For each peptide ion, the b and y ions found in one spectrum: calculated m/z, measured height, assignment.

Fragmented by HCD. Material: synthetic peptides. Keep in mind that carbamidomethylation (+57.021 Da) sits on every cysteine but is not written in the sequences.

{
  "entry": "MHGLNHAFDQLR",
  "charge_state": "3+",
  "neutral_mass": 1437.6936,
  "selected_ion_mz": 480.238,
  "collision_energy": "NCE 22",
  "mz_values": [175.119,269.107,288.203,326.128,339.682,345.661,375.201,381.179,416.262,443.730,454.713,500.752,512.227,531.289,553.255,557.294,576.256,585.804,632.798,654.334,678.357,690.314,749.394,886.453],
  "intensity_values": [2,39,1,1,1,32,2,36,7,5,5,4,5,12,5,2,2,100,1,36,43,3,18,1],
  "ann": ["y1","b2","y2","b3","y5++","b6++","y6++","b7++","y3","y7++","b8++","y8++","b9++","y4","b5","y9++","b10++","y10++","b11++","y11++","y5","b6","y6","y7"]
}

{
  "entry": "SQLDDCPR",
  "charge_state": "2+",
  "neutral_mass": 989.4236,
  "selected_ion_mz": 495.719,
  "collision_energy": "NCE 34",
  "mz_values": [175.119,216.098,272.172,432.202,547.229,662.256,775.340],
  "intensity_values": [22,70,13,44,36,60,100],
  "ann": ["y1","b2","y2","y3","y4","y5","y6"]
}

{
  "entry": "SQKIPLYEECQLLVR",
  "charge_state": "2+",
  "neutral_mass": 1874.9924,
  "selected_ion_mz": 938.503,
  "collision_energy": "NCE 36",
  "mz_values": [175.119,216.098,274.187,344.193,387.271,457.277,500.355,710.369,788.445,917.487,1046.530,1209.593,1322.677,1419.730,1532.814],
  "intensity_values": [12,41,2,12,2,50,1,1,6,9,9,11,5,100,5],
  "ann": ["y1","b2","y2","b3","y3","b4","y4","y11++","y6","y7","y8","y9","y10","y11","y12"]
}

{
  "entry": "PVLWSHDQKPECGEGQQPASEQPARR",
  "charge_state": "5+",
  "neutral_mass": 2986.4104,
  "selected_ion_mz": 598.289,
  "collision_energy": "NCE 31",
  "mz_values": [175.119,197.128,250.159,310.213,314.188,337.849,360.695,378.709,418.208,422.225,423.222,457.744,493.235,496.292,499.310,506.270,512.242,555.256,570.299,574.263,583.324,616.949,627.369,632.959,634.329,659.333,659.635,662.839,675.657,718.343,720.383,727.361,739.348,755.871,756.686,767.859,802.372,831.383,832.380,835.887,860.891,893.409,924.920,948.935,963.468,988.950,1091.563],
  "intensity_values": [4,11,1,4,4,12,1,1,2,5,1,11,1,1,2,100,1,3,12,2,1,7,1,3,2,1,1,8,1,1,1,2,1,2,1,1,2,4,4,2,3,1,4,2,1,1,1],
  "ann": ["y1","b2","y4++","b3","y5++","y9+++","b6++","y6++","b7++","y7++","y11+++","y8++","b12+++","b4","y4","y9++","b13+++","b14+++","y10++","b15+++","b5","b16+++","y5","y17+++","y11++","b11++","b17+++","y12++","y18+++","y19+++","b6","y13++","b12++","y14++","y20+++","b13++","y21+++","y22+++","b14++","y15++","b15++","y23+++","b16++","y17++","b8","b17++","b9"]
}

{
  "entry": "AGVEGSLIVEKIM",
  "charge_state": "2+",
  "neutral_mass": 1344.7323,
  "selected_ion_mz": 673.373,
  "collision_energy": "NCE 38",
  "mz_values": [129.066,150.058,228.134,263.142,357.177,391.237,414.198,501.230,520.280,614.314,619.348,727.398,732.432,826.467,845.516,932.549,955.509,989.570,1118.613,1196.688],
  "intensity_values": [26,44,99,45,16,100,9,7,47,25,38,19,18,4,4,4,3,11,8,3],
  "ann": ["b2","y1","b3","y2","b4","y3","b5","b6","y4","b7","y5","b8","y6","b9","y7","y8","b10","y9","y10","b12"]
}

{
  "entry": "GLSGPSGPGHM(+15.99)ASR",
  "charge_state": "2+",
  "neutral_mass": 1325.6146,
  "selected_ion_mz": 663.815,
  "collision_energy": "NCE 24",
  "mz_values": [171.113,175.119,258.145,262.151,315.166,333.188,412.219,414.693,480.223,497.724,499.251,506.735,535.246,556.273,578.762,617.282,635.304,674.304,771.357,828.378,847.406,915.410,994.441,1012.463,1065.478,1069.484,1152.510,1156.516],
  "intensity_values": [8,5,2,4,4,6,1,4,9,2,4,50,55,9,100,4,4,3,30,18,7,6,4,16,3,7,3,7],
  "ann": ["b2","y1","b3","y2","b4","y3","b5","y8++","y4","b11++","b6","y10++","y11++","b7","y12++","y5","y13++","y6","y7","y8","b10","y9","b11","y10","b12","y11","b13","y12"]
}

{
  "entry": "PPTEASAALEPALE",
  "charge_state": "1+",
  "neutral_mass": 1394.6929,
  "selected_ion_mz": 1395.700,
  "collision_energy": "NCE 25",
  "mz_values": [261.145,296.160,425.203,429.234,496.240,558.277,583.272,654.309,725.346,742.398,813.435,838.430,900.467,967.473,971.504,1064.526,1135.563,1201.595,1248.647,1298.647],
  "intensity_values": [1,2,7,6,9,1,5,10,18,1,1,25,1,100,1,2,6,1,13,1],
  "ann": ["y2","b3","b4","y4","b5","y5","b6","b7","b8","y7","y8","b9","y9","b10","y10","b11","b12","y12","b13","y13"]
}

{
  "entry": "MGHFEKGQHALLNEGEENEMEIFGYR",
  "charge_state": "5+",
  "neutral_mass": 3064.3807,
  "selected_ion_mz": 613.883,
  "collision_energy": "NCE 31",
  "mz_values": [175.119,271.640,326.128,338.182,351.496,395.204,412.870,450.564,488.579,531.593,542.272,550.600,562.259,618.801,636.628,655.356,674.643,675.343,717.657,717.665,732.364,784.399,796.886,825.396,915.439,954.439,1011.460,1075.982,1075.994],
  "intensity_values": [23,9,9,7,3,50,3,3,6,3,100,5,13,21,6,53,6,27,15,15,24,41,13,10,16,14,10,11,11],
  "ann": ["y1","y4++","b3","y2","b9+++","y3","b11+++","b12+++","b13+++","b14+++","y4","b15+++","b10++","b11++","b17+++","y5","b18+++","b12++","b19+++","y18+++","b13++","y6","b14++","b15++","y7","b17++","b18++","b19++","y18++"]
}

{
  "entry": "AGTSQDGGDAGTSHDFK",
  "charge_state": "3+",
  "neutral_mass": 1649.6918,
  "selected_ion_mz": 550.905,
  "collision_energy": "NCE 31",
  "mz_values": [129.066,147.113,230.114,294.181,317.146,317.153,367.677,396.188,409.208,431.706,445.204,489.220,517.731,546.241,603.755,633.299,667.784,711.300,734.347,761.824,789.301,790.335,791.368,862.405,977.432,1034.454,1091.475,1206.502],
  "intensity_values": [23,25,25,100,10,10,7,20,16,32,7,8,12,53,69,34,31,65,18,15,6,20,51,23,8,7,12,15],
  "ann": ["b2","y1","b3","y2","b4","y5++","y6++","y7++","y3","y8++","b5","y9++","y10++","y11++","y12++","y5","y13++","y14++","y6","y15++","b9","y16++","y7","y8","y9","y10","y11","y12"]
}

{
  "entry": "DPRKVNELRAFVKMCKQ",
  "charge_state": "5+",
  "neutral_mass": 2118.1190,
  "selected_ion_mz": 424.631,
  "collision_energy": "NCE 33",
  "mz_values": [147.076,213.087,249.145,275.171,283.625,298.679,318.179,347.672,370.212,393.891,397.207,427.570,435.202,442.914,470.585,506.259,508.599,518.635,541.622,562.315,566.242,584.320,640.852,663.867,694.337,705.373,762.395],
  "intensity_values": [100,3,2,44,20,5,2,20,2,3,16,47,57,5,17,6,35,9,5,4,32,9,5,4,12,5,6],
  "ann": ["y1","b2","b4++","y2","y4++","b5++","b8+++","y5++","b9+++","b10+++","y6++","y10+++","y3","b11+++","y11+++","y8++","y12+++","b13+++","y13+++","b14+++","y4","y14+++","y10++","b11++","y5","y11++","y12++"]
}

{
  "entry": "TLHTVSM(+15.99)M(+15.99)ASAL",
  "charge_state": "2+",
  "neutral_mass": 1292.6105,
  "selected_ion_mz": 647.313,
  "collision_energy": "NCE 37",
  "mz_values": [132.102,203.139,215.139,290.171,320.177,352.198,361.208,393.694,453.246,467.212,502.731,546.247,552.314,639.346,655.279,786.381,933.417,1004.454,1091.486],
  "intensity_values": [74,69,12,10,9,85,2,92,46,42,4,5,43,45,7,100,25,10,3],
  "ann": ["y1","y2","b2","y3","b6++","b3","y4","b7++","b4","b8++","b9++","b10++","b5","b6","y6","b7","b8","b9","b10"]
}

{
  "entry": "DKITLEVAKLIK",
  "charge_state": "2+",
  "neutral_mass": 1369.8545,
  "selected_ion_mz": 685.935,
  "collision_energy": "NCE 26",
  "mz_values": [147.113,244.129,260.197,357.213,373.281,458.261,501.376,556.340,564.374,571.345,572.413,612.882,628.421,671.481,800.524,870.493,913.608,998.588,1014.656,1111.672,1127.740,1224.756],
  "intensity_values": [47,64,26,57,12,19,7,18,30,16,11,14,36,16,36,9,26,12,100,16,39,19],
  "ann": ["y1","b2","y2","b3","y3","b4","y4","b10++","y10++","b5","y5","b11++","y11++","y6","y7","b8","y8","b9","y9","b10","y10","b11"]
}